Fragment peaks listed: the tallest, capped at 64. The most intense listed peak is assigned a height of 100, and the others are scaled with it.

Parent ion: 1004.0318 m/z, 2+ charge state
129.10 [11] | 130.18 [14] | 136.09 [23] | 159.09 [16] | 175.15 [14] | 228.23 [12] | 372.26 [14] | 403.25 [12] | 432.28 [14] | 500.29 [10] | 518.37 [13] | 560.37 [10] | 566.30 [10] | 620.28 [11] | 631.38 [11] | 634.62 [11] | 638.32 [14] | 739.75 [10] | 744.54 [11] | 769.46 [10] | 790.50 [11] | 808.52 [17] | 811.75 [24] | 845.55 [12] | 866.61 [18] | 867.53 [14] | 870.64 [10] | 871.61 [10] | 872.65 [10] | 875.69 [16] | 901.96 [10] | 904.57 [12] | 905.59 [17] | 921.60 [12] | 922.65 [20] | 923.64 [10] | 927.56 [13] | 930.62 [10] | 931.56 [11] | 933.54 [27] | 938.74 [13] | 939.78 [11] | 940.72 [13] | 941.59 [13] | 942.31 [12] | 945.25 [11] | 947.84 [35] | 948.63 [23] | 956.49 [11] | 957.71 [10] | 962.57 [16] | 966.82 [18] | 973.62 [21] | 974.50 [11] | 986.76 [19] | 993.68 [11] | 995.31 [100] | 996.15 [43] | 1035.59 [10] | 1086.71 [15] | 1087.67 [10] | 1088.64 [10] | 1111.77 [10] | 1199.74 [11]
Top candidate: EQQHDGLLLQTILDEVR
Probability correct: 0.99
Molecular formula: C86H143N25O30
Monoisotopic mass: 2006.0433 Da
Intensity explained: 37%
Bond coverage: 12 of 16
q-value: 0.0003
Measured neutral mass: 2006.049 Da
Stretches of unproven order: E1-Q2, H4-D5, G6-L7, E15-V16
Fragment annotation: y1 at 175.15 | y3 at 403.25 | y4-H2O at 500.29 | y4 at 518.37 | b5-H2O at 620.28 | y5 at 631.38 | b5 at 638.32 | y6 at 744.54 | b7-H2O at 790.50 | b7 at 808.52 | y14^2+ at 811.75 | y7 at 845.55 | y15^2+ at 875.69 | b8-NH3 at 904.57 | b8 at 921.60 | y8 at 973.62 | y8 13C at 974.50 | p-H2O^2+ at 995.31 | y9 at 1086.71 | y9 13C at 1087.67 | y10 at 1199.74

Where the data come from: Cleavage enzyme: trypsin. Precursors were fragmented using HCD; instrument: Orbitrap Fusion. Fragments were measured at unit resolution, so match them within 0.5 m/z.